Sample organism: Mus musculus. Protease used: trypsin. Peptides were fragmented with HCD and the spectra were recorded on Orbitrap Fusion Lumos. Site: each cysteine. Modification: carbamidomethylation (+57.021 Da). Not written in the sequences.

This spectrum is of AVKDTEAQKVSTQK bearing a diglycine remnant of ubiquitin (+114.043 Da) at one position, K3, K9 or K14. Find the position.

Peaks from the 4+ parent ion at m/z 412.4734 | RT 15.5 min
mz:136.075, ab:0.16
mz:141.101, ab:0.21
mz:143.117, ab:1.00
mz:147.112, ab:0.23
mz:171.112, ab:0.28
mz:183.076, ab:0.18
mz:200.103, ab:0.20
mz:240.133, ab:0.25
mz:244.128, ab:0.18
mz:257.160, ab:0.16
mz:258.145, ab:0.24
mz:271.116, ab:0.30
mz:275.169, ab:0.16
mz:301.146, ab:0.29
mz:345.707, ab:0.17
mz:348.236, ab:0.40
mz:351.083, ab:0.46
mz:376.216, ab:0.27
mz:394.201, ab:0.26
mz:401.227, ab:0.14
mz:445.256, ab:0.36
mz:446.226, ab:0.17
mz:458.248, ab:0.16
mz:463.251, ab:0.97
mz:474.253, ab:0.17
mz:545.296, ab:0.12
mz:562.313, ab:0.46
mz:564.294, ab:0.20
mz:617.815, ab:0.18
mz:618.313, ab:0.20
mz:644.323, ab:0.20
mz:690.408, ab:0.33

Site assignment: K3 (AVK[GG]DTEAQKVSTQK). The ions y8++ at 445.256, y11++ at 617.815 and y6 at 690.408 fit K3 and not K9. Compatible with y8++ at 445.256, y4 at 463.251 and y5 at 562.313: K3. Not compatible: K14.

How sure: firm, 99%
Fragment assignments: 143.117 a2, 463.251 y4, 562.313 y5, 445.256 y8++, 690.408 y6, 171.112 b2, 376.216 y3, 258.145 y2-NH3, 147.112 y1, 200.103 int AQ, 618.313 y11++ isotope, 617.815 y11++, 345.707 y6++, 446.226 y4-NH3, 257.160 y2-H2O, 275.169 y2, 401.227 y7-NH3++, 545.296 y5-NH3